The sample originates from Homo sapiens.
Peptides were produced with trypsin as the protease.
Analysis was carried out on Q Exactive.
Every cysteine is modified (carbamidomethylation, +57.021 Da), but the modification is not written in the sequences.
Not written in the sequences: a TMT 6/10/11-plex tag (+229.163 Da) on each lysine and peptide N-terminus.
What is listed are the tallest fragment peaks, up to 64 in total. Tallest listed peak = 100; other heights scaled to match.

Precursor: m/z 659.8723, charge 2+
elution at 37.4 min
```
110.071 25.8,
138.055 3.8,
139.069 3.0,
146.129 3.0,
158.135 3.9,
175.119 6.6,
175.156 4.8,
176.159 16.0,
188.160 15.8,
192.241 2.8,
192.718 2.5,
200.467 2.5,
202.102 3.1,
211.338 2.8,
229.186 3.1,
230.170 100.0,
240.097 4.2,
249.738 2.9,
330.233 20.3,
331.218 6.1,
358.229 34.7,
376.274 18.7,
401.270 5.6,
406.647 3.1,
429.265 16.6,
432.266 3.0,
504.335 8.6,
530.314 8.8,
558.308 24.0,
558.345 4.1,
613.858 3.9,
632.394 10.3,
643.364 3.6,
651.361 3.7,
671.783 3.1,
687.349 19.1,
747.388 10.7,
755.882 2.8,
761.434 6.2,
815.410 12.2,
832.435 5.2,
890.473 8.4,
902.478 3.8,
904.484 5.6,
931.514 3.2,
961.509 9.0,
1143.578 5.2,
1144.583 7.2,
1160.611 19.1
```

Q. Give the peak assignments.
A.
ion	m/z
whole tag	230.17
b1	358.23
b3	558.31
a1	330.23
b4	687.35
y1	376.27
b2	429.27
b5	815.41
y3	632.39
y6	961.51
a3	530.31
y2	504.34
y5	890.47
y4	761.43
a2	401.27
parent-NH3^2	651.36

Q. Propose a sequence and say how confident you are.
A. QAEEQQK
Assignment confidence: 99%
Next best: none found

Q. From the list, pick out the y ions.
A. y1, y2, y3, y4, y5 and y6.

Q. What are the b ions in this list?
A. b1, b2, b3, b4 and b5.

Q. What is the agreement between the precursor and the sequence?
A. The m/z calculates to 659.8720, so the error is +0.5 ppm.